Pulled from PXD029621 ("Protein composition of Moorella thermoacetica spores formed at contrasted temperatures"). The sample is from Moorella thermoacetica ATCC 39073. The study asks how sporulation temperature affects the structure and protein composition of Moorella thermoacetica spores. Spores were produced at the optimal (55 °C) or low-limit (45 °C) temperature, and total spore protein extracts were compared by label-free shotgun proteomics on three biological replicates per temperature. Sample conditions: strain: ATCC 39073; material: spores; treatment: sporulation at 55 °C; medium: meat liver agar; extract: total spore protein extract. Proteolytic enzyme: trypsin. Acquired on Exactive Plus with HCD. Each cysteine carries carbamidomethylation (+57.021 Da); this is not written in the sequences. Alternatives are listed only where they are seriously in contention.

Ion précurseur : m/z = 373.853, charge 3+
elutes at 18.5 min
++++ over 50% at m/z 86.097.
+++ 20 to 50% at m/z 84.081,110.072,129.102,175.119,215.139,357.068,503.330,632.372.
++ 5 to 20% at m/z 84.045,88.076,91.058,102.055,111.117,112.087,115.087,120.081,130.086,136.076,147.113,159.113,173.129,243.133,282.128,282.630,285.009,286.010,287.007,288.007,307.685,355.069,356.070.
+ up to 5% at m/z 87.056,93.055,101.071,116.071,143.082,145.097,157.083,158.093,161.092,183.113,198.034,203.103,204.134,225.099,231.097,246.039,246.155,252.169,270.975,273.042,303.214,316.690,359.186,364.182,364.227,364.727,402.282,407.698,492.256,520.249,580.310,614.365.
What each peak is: 147.113 y1, 204.134 y2, 580.310 y6, 359.186 y7++, 129.102 y1-H2O, 130.086 y1-NH3, 407.698 y8-H2O++, 161.092 a2, 84.081 Imm-K-NH3, 110.072 Imm-H, 120.081 Imm-F
Best match: TSVDHGTAFGK (probable)
Modified residues: none
Explained intensity: 21%
Bonds covered: 4 of 10
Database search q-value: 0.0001
Observed mass: 1118.537 Da
Order not shown by the fragments: T1-D4, G6-F9